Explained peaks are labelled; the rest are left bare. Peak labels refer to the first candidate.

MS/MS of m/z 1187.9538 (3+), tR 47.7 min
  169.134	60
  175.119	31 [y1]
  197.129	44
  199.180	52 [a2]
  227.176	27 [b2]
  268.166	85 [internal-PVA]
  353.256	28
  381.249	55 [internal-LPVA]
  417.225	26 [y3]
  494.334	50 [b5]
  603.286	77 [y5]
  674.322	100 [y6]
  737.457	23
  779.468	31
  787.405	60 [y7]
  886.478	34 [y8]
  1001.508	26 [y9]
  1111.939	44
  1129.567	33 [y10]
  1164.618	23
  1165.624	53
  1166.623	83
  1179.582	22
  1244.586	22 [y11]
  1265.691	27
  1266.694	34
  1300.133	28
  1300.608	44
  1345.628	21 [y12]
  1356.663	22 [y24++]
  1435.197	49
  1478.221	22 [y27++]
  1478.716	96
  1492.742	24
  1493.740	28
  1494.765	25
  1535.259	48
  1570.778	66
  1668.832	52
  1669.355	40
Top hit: ILPVAISGVIGYTHLTGVYDFTDQDVIAGENQR
Chance of being right: 90%
Modifications: none
Calculated monoisotopic mass: 3560.8151 Da
Precursor error: +6.9 ppm
Species: Cellulophaga lytica
Measured neutral mass: 3560.840 Da

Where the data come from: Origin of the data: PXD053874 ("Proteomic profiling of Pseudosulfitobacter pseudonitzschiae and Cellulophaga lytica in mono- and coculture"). Species listed for the study: Cellulophaga lytica and Pseudosulfitobacter pseudonitzschiae. Recorded for this sample: material: cells from agar colonies; medium: RMAR agar (1.2% agar). The protein sample was treated with trypsin for digestion. Mass spectrometer Orbitrap Exploris 480, fragmentation HCD.